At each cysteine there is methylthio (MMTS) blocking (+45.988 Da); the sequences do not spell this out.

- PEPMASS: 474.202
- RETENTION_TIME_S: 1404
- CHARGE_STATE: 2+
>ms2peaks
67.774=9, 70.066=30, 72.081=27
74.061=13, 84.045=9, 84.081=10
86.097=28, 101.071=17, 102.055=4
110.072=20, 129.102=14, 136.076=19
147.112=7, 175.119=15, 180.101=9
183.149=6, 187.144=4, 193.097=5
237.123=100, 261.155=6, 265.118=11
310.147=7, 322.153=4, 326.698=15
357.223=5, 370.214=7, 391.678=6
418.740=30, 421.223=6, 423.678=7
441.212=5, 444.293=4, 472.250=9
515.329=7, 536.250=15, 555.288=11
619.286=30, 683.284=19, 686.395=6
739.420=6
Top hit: TYM(ox)DVM(ox)R
Assignment confidence: firm
Modified residues: oxidation on M3 and oxidation on M6; Elemental formula: C38H62N10O14S2; Monoisotopic mass: 946.3888 Da; Observed mass: 946.389 Da
Peak labels: {"a2": 237.123, "y5-CH4SO": 619.286, "immonium V": 72.081, "y5": 683.284, "immonium Y": 136.076, "y1": 175.119, "y4": 536.250, "a1": 74.061, "b2": 265.118, "y4-CH4SO": 472.250, "y6++": 423.678, "y3": 421.223, "y6-CH4SO++": 391.678, "y3-CH4SO": 357.223, "y2": 322.153}

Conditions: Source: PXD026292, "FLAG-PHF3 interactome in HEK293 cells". Taxonomy: Homo sapiens. The sample: strain: HEK293T; material: cells (anti-FLAG immunoprecipitate); time: 48 h after transfection. Enzyme: trypsin. The instrument was Q Exactive, and the fragmentation method was HCD.